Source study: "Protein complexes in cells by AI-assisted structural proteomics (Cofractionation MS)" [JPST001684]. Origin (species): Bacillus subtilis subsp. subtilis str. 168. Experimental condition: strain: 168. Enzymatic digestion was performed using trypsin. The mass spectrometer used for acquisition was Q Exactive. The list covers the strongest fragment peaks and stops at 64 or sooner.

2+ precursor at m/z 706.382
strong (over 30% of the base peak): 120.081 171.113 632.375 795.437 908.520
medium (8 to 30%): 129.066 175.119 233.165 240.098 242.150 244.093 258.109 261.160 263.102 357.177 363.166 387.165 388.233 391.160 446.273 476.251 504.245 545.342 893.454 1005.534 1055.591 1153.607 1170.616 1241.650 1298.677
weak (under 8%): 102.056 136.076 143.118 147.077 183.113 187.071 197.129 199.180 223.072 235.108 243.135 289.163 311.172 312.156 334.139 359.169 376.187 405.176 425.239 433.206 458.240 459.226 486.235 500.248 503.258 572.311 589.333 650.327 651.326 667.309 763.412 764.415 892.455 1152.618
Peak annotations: 175.119: y1, 446.273: y4, 545.342: y5, 632.375: y6, 795.437: y7, 908.520: y8, 1055.591: y9, 1170.616: y10, 1241.650: y11, 1298.677: y12, 171.113: b2, 242.150: b3, 357.177: b4, 504.245: b5, 486.235: b5-H2O, 143.118: a2, 476.251: a5, 129.066: internal GA, 187.071: internal AD, 233.165: internal FL-CO, 235.108: internal DF-CO, 244.093: internal GAD, 261.160: internal FL, 263.102: internal DF, 334.139: internal ADF, 376.187: internal DFL, 391.160: internal GADF, 120.081: imm F, 136.076: imm Y
Peptide: IGADFLYSVGTLR (confidence 0.99)
Matched intensity: 72% | From protein: Elongation factor G (fusA, P80868) | Measured neutral mass: 1410.749 Da | Order taken from the database: G10-L12